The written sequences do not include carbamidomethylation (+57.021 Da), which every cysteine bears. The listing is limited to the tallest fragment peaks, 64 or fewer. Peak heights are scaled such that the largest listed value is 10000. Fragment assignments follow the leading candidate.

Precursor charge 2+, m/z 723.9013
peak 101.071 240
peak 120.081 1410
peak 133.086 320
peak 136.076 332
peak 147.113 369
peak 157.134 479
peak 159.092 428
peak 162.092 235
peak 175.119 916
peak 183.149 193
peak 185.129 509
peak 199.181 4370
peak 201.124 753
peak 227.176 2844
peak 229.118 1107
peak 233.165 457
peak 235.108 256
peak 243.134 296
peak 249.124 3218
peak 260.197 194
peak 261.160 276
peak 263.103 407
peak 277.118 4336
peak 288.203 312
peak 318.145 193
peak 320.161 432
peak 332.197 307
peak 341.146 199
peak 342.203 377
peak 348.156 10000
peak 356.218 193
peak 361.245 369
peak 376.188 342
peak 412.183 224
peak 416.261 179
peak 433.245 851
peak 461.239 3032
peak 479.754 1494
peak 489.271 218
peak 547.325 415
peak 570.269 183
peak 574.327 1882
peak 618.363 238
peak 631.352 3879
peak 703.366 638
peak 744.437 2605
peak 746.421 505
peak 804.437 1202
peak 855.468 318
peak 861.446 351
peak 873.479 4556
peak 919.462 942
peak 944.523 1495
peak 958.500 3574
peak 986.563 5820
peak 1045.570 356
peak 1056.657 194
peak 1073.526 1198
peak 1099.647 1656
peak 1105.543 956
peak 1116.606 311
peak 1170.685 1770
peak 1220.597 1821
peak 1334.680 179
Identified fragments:
  101.07 imm(Q)
  136.08 imm(Y)
  157.13 internal AI-CO
  175.12 y1
  185.13 internal AI
  199.18 internal II-CO
  227.18 internal II
  235.11 internal YA
  243.13 internal IE
  249.12 a2
  277.12 b2
  288.20 y2
  320.16 a3
  348.16 b3
  356.22 internal IIE
  416.26 y3
  433.25 a4
  461.24 b4
  574.33 b5
  631.35 y6
  703.37 b6
  744.44 y7
  855.47 b8-H2O
  873.48 b8
  986.56 y9
  1099.65 y10
  1170.69 y11
Top candidate: (+26.02)-SYAIIEIGGTQIR (85%); else other (15%)
Mods: an acetaldehyde adduct on the N-terminus
Intensity explained: 70%
Bond coverage: 10 of 12
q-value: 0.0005
Taxon: Synechocystis sp.
Order taken from the database: S1-Y2, G9-T10

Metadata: The sample comes from Synechocystis sp. PCC 6803 substr. GT-I. Sample conditions: strain: PCC 6803 substrain GT-I; material: cells; medium: BG-11; setting: turbidostat photobioreactor, artificial day-night light regime, 7% CO2. The digesting enzyme was trypsin. Mass spectrometer Q Exactive HF, fragmentation HCD.